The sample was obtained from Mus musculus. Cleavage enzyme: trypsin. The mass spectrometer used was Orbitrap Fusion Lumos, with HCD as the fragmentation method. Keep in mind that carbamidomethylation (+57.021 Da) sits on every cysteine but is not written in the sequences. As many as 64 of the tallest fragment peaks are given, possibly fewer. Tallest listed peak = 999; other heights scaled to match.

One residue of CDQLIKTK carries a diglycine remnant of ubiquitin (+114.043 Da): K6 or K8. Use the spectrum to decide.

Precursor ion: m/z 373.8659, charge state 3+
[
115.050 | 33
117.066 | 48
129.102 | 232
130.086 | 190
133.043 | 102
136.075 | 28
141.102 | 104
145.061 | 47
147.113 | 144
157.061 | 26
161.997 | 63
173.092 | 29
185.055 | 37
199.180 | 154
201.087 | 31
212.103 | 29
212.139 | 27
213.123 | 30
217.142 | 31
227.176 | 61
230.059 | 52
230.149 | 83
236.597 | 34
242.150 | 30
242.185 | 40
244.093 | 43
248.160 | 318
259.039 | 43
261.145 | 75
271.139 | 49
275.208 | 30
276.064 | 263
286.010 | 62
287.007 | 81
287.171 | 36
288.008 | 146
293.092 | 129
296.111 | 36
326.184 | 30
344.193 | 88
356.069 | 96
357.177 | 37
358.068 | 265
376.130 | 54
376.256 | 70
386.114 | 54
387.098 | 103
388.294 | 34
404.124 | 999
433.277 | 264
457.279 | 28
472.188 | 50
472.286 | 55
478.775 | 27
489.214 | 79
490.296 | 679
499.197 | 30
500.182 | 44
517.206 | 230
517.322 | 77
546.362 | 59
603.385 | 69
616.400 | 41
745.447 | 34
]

K6 is the site: CDQLIK[+114.0429]TK. Ion(s) y1 at 147.113 and y2 at 248.160: match for K6, no match for K8.

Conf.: 99%
Ion assignments:
  129.102 y1-H2O
  130.086 y1-NH3
  133.043 a1
  147.113 y1
  199.180 int LI-CO
  227.176 int LI
  230.149 y2-H2O
  242.150 int QL
  244.093 int DQ
  248.160 y2
  276.064 b2
  326.184 int K[+114.0429]T-H2O
  344.193 int K[+114.0429]T
  357.177 int DQL
  376.130 a3
  386.114 b3-H2O
  387.098 b3-NH3
  404.124 b3
  457.279 int IK[+114.0429]T
  472.286 y3-H2O
  489.214 a4
  490.296 y3
  499.197 b4-H2O
  500.182 b4-NH3
  517.206 b4
  603.385 y4